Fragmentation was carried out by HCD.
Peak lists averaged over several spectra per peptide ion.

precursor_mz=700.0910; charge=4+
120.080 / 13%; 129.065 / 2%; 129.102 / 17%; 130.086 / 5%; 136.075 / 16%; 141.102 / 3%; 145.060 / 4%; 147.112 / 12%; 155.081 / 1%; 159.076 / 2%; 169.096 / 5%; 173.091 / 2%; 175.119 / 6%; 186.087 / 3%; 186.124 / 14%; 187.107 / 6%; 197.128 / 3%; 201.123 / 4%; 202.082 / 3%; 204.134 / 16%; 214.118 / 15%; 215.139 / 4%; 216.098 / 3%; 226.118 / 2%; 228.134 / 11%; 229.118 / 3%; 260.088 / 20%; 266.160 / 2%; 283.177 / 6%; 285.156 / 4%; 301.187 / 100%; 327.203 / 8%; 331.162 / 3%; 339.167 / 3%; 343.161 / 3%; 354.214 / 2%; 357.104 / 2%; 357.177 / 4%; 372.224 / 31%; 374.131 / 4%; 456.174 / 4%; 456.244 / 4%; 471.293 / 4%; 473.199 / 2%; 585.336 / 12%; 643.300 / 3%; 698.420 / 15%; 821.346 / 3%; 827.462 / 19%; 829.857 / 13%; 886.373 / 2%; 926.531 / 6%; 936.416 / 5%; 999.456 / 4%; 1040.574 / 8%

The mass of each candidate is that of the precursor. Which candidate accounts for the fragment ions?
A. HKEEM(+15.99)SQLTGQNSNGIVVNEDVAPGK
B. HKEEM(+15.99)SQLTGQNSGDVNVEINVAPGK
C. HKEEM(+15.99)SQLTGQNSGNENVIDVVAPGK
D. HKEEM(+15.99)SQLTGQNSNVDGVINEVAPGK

Candidate B: HKEEM(+15.99)SQLTGQNSGDVNVEINVAPGK.

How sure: 99%
Explained peaks:
m/z 129.102: y1-H2O
m/z 130.086: y1-NH3
m/z 141.102: AP-CO internal
m/z 145.060: SG internal
m/z 147.112: y1
m/z 155.081: PG internal
m/z 159.076: TG internal
m/z 169.096: AP internal
m/z 186.087: GQ internal
m/z 186.124: y2-H2O
m/z 187.107: y2-NH3
m/z 197.128: LT-H2O internal
m/z 201.123: VE-CO internal
m/z 202.082: NS internal
m/z 204.134: y2
m/z 214.118: VN internal
m/z 215.139: LT internal
m/z 216.098: SQ internal
m/z 226.118: APG internal
m/z 228.134: IN internal
m/z 229.118: VE internal
m/z 260.088: SGD internal
m/z 266.160: b2
m/z 283.177: y3-H2O
m/z 285.156: NVA internal
m/z 301.187: y3
m/z 327.203: INV internal
m/z 339.167: EIN-H2O internal
m/z 343.161: NVE internal
m/z 354.214: y4-H2O
m/z 357.177: EIN internal
m/z 372.224: y4
m/z 374.131: NSGD internal
m/z 456.244: NVEI internal
m/z 471.293: y5
m/z 585.336: y6
m/z 643.300: b11++
m/z 698.420: y7
m/z 821.346: b15-NH3++
m/z 827.462: y8
m/z 829.857: b15++
m/z 886.373: b7
m/z 926.531: y9
m/z 936.416: b17++
m/z 999.456: b8
m/z 1040.574: y10